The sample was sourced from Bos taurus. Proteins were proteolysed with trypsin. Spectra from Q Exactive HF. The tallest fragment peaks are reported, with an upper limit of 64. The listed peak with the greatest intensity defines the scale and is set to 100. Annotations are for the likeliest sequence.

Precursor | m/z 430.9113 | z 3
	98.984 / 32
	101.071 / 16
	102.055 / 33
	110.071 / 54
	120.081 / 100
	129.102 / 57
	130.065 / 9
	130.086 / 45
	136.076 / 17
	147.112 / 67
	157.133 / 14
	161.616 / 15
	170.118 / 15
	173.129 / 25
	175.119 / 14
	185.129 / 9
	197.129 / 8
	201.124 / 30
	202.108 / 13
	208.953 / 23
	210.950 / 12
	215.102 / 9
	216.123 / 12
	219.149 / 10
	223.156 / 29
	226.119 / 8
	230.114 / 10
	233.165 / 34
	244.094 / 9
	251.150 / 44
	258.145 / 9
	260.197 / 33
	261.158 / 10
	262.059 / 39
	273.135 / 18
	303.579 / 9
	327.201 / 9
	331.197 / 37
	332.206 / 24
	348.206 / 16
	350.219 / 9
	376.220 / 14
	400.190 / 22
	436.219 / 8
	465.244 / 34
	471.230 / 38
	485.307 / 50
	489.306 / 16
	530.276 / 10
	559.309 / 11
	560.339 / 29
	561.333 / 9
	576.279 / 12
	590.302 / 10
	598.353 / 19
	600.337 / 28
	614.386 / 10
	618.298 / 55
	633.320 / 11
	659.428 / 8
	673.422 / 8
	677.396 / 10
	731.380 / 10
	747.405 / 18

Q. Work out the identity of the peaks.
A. 147.11 (y1) | 376.22 (y3) | 489.31 (y4) | 560.34 (y5) | 673.42 (y6) | 400.19 (b3) | 471.23 (b4) | 618.30 (b5) | 731.38 (b6) | 129.10 (y1-H2O) | 130.09 (y1-NH3) | 258.15 (y2-NH3) | 590.30 (a5) | 101.07 (imm Q) | 120.08 (imm F)

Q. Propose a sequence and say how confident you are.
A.
* RQDAFLALTQK - 99%

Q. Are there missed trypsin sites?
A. Missed cleavages: 1; C-terminal to R1.

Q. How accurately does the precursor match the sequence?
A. That is an error of +2.2 ppm, since the calculated m/z is 430.9103.